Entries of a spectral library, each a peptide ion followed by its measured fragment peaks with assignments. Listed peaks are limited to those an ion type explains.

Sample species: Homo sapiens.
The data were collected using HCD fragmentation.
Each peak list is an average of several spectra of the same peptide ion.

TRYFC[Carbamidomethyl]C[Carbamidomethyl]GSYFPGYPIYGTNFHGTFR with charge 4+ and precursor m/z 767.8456
136.0753 100 = Y immonium; 705.8548 82 = y12(2+) M+1; 120.0804 77 = F immonium
705.3536 76 = y12(2+); 864.4242 59 = y15(2+) M+1; 1199.5641 44 = y10
863.9225 43 = y15(2+); 1036.4993 40 = y9; 155.0818 36 = int(PG)
1195.4691 35 = b9; 318.1455 35 = int(PGY); 183.1495 32 = int(PI-CO)
600.2851 29 = y10(2+); 1410.7024 27 = y12 M+1; 1032.4052 26 = b8
1409.6997 25 = y12; 480.2579 23 = y4; 1167.4731 20 = a9
1014.3955 20 = b8-H2O; 1343.5413 18 = b10 M+1; 211.1445 18 = int(PI)
617.3174 17 = y5; 1342.5385 17 = b10; 1315.5439 17 = a10 M+1
576.6188 14 = y15(3+) M+1; 1314.5334 13 = a10; 787.3872 13 = y13(2+) M+1
133.0427 11 = C(cam) immonium; 979.4789 11 = y8; 576.2851 10 = y15(3+)
878.4293 10 = y7; 415.1986 10 = int(PGYP); 786.8863 9 = y13(2+)
764.3862 9 = y6; 728.3203 9 = b5; 696.8460 8 = y12-NH3(2+)
657.3281 8 = y11(2+) M+1; 374.2086 8 = int(YPI); 568.2889 7 = b4
528.2835 7 = int(PGYPI); 656.8270 7 = y11(2+); 175.1185 7 = y1
815.8985 7 = y14(2+) M+1; 937.9585 7 = y16(2+) M+1; 1312.6469 6 = y11
518.7533 6 = y9(2+); 507.7011 6 = b8-H2O(2+); 1004.4099 6 = a8
696.3480 6 = y12-H2O(2+); 815.3964 6 = y14(2+); 470.5720 6 = y12(3+)
945.3719 6 = b7; 516.7065 5 = b8(2+); 691.3470 5 = int(PGYPIY)
937.4573 4 = y16(2+); 127.0875 4 = int(PG-CO)
Conf.: 99%

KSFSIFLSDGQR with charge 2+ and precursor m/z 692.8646
822.4107 100 = y7; 360.1989 100 = y3; 175.1190 69 = y1
120.0807 67 = F immonium; 1022.5325 58 = y9; 1256.6300 52 = y11
675.3399 30 = y6; 823.4246 25 = y7 M+1; 1169.5929 21 = y10
Conf.: 99%